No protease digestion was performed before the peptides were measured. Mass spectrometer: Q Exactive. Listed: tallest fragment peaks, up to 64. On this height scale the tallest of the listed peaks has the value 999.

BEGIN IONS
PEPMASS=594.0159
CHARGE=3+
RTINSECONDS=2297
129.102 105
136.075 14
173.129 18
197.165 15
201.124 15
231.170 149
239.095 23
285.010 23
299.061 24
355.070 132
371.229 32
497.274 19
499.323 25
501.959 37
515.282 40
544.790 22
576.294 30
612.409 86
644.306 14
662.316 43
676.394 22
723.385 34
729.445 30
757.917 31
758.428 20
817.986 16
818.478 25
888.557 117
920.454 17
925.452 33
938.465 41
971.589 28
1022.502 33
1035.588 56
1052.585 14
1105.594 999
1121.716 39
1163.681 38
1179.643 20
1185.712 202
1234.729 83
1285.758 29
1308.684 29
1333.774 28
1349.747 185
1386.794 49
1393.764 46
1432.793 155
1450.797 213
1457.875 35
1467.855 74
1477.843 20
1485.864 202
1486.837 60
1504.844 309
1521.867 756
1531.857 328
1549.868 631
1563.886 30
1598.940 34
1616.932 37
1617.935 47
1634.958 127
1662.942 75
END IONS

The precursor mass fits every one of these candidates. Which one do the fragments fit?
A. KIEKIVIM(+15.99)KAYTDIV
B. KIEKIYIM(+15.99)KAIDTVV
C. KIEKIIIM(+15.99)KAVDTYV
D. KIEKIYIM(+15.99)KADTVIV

D: KIEKIYIM(+15.99)KADTVIV. Matched b and y ion counts: 8 for A, 9 for B, 4 for C and 12 for D.

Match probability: 99%
Peaks accounted for:
136.075,imm Y
231.170,y2
371.229,b3
499.323,b4
612.409,b5
888.557,b7
971.589,b8-64
1035.588,b8
1163.681,b9
1234.729,b10
1285.758,b11-64
1349.747,b11
1386.794,b12-64
1432.793,b12-18
1450.797,b12
1485.864,b13-64
1521.867,a13
1531.857,b13-18
1549.868,b13
1634.958,a14
1662.942,b14